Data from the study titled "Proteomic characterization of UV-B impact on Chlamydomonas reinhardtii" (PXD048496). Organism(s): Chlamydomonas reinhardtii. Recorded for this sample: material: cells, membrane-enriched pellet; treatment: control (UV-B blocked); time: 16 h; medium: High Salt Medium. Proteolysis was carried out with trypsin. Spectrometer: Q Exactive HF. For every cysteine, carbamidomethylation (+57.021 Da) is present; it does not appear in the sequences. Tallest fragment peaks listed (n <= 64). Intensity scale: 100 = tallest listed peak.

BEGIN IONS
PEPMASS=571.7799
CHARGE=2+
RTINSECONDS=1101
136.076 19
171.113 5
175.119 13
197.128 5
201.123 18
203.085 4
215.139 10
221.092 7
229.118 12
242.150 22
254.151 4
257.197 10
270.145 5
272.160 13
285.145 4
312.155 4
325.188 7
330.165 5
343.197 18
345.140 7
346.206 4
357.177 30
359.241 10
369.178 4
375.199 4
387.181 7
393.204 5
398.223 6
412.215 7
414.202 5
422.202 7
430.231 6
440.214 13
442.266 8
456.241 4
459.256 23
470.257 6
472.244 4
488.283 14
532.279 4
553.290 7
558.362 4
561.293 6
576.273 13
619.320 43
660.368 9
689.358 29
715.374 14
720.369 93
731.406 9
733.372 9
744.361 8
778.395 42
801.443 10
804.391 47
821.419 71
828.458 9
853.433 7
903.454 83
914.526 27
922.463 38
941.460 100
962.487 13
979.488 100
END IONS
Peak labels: {"175.12": "y1 +R", "359.24": "y3 +AL", "488.28": "y4 +E", "619.32": "y5 +M", "720.37": "y6 +T", "821.42": "y7 +T", "922.46": "y8 +T", "979.49": "y9 +G", "221.09": "b2 +YG", "804.39": "y7-NH3", "203.09": "b2-H2O", "136.08": "immonium Y"}
Putative peptide: YGTTTMEALR (99%)
Formula: C48H79N13O17S | Precursor mass error: +1.3 ppm | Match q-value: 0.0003 | From protein: Uncharacterized protein (CHLRE_11g467535v5, A8JF47) | Species: Chlamydomonas reinhardtii | Stretches of unproven order: A8-L9